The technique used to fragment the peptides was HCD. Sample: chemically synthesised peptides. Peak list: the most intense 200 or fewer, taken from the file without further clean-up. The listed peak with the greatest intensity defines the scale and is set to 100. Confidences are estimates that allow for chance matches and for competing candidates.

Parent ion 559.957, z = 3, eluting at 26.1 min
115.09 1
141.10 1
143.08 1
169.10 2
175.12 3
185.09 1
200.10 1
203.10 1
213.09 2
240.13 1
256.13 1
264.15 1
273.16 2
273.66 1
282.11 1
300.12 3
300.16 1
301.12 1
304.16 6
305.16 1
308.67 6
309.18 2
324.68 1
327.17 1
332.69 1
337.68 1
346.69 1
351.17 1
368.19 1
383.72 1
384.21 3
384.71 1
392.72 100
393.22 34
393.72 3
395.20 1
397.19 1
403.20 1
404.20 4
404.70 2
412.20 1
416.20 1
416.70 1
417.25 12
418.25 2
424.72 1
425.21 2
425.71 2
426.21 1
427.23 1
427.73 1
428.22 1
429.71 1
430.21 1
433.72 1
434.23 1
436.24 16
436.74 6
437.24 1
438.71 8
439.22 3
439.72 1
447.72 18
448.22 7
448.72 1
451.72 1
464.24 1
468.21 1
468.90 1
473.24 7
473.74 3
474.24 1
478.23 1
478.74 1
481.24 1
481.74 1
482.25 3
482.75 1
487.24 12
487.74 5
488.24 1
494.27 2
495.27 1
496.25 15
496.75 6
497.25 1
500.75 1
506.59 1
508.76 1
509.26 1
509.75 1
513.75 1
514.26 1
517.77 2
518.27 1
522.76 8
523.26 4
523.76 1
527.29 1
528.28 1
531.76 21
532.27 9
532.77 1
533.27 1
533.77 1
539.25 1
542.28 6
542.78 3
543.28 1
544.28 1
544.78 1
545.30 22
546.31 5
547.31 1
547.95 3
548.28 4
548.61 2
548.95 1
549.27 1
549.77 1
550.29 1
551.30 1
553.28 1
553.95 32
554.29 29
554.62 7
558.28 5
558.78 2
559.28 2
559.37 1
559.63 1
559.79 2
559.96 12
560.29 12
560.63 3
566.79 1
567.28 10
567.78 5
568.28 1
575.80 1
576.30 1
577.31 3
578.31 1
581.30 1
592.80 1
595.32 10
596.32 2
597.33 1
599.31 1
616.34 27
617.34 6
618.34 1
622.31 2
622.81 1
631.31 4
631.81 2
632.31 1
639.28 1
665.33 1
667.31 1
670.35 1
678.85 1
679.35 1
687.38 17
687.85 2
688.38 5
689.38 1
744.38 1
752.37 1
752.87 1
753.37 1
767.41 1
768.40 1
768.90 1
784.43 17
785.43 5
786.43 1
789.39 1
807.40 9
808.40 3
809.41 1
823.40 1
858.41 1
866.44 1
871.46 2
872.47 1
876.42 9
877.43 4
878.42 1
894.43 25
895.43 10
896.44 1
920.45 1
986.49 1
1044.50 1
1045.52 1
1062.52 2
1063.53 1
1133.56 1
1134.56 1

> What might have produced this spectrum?
AALHTTPDSPAAQLER
Assignment confidence: 0.99

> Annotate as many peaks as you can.
115.09 is a2 | 141.10 is internal PA-CO | 143.08 is b2 | 169.10 is internal PA | 175.12 is y1 | 185.09 is internal SP | 200.10 is internal AQ | 203.10 is internal TT | 213.09 is internal PD | 240.13 is internal PAA | 256.13 is internal SPA | 264.15 is y4-H2O(2+) | 273.16 is y4(2+) | 273.66 is y4(2+) iso1 | 282.11 is internal PDS-H2O | 300.12 is internal PDS | 300.16 is y5-NH3(2+) | 301.12 is internal PDS iso1 | 304.16 is y2 | 305.16 is y2 iso1 | 308.67 is y5(2+) | 309.18 is y5(2+) iso1 | 327.17 is internal SPAA | 337.68 is b7-H2O(2+) | 346.69 is b7(2+) | 368.19 is internal PAAQ | 383.72 is y7-H2O(2+) | 384.21 is y7-NH3(2+) | 384.71 is y7-NH3(2+) iso1 | 392.72 is y7(2+) | 393.22 is y7(2+) iso1 | 393.72 is y7(2+) iso2 | 395.20 is b8-H2O(2+) | 404.20 is b8(2+) | 404.70 is b8(2+) iso1 | 417.25 is y3 | 418.25 is y3 iso1 | 427.23 is y8-H2O(2+) | 427.73 is y8-NH3(2+) | 428.22 is y8-NH3(2+) iso1 | 436.24 is y8(2+) | 436.74 is y8(2+) iso1 | 437.24 is y8(2+) iso2 | 438.71 is b9-H2O(2+) | 439.22 is b9-H2O(2+) iso1 | 439.72 is b9-H2O(2+) iso2 | 447.72 is b9(2+) | 448.22 is b9(2+) iso1 | 448.72 is b9(2+) iso2 | 468.21 is internal PDSPA | 487.24 is b10-H2O(2+) | 487.74 is b10-H2O(2+) iso1 | 488.24 is b10-H2O(2+) iso2 | 494.27 is b5 | 495.27 is b5 iso1 | 496.25 is b10(2+) | 496.75 is b10(2+) iso1 | 497.25 is b10(2+) iso2 | 522.76 is b11-H2O(2+) | 523.26 is b11-H2O(2+) iso1 | 523.76 is b11-H2O(2+) iso2 | 527.29 is y4-H2O | 528.28 is y4-NH3 | 531.76 is b11(2+) | 532.27 is b11(2+) iso1 | 532.77 is b11(2+) iso2 | 533.27 is b11(2+) iso3 | 542.28 is y10(2+) | 542.78 is y10(2+) iso1 | 543.28 is y10(2+) iso2 | 545.30 is y4 | 546.31 is y4 iso1 | 547.31 is y4 iso2 | 553.95 is precursor-H2O(3+) | 554.29 is precursor-H2O(3+) iso1 | 554.62 is precursor-H2O(3+) iso2 | 558.28 is b12-H2O(2+) | 558.78 is b12-H2O(2+) iso1 | 559.28 is b12-H2O(2+) iso2 | 559.79 is b12-H2O(2+) iso3 | 559.96 is precursor(3+) | 560.29 is precursor(3+) iso1 | 560.63 is precursor(3+) iso2 | 567.28 is b12(2+) | 567.78 is b12(2+) iso1 | 568.28 is b12(2+) iso2 | 577.31 is b6-H2O | 578.31 is b6-H2O iso1 | 592.80 is y11(2+) | 595.32 is b6 | 596.32 is b6 iso1 | 597.33 is b6 iso2 | 599.31 is y5-NH3 | 616.34 is y5 | 617.34 is y5 iso1 | 618.34 is y5 iso2 | 622.31 is b13-H2O(2+) | 622.81 is b13-H2O(2+) iso1 | 631.31 is b13(2+) | 631.81 is b13(2+) iso1 | 632.31 is b13(2+) iso2 | 670.35 is y6-NH3 | 678.85 is b14-H2O(2+) | 679.35 is b14-H2O(2+) iso1 | 687.38 is y6 | 687.85 is b14(2+) | 688.38 is y6 iso1 | 689.38 is y6 iso2 | 752.37 is b15(2+) | 752.87 is b15(2+) iso1 | 753.37 is b15(2+) iso2 | 767.41 is y7-NH3 | 768.40 is y14(2+) | 768.90 is y14(2+) iso1 | 784.43 is y7 | 785.43 is y7 iso1 | 789.39 is b8-H2O | 807.40 is b8 | 808.40 is b8 iso1 | 809.41 is b8 iso2 | 866.44 is a9 | 871.46 is y8 | 872.47 is y8 iso1 | 876.42 is b9-H2O | 877.43 is b9-H2O iso1 | 878.42 is b9-H2O iso2 | 894.43 is b9 | 895.43 is b9 iso1 | 896.44 is b9 iso2 | 986.49 is y9 | 1062.52 is b11 | 1063.53 is b11 iso1 | 1133.56 is b12 | 1134.56 is b12 iso1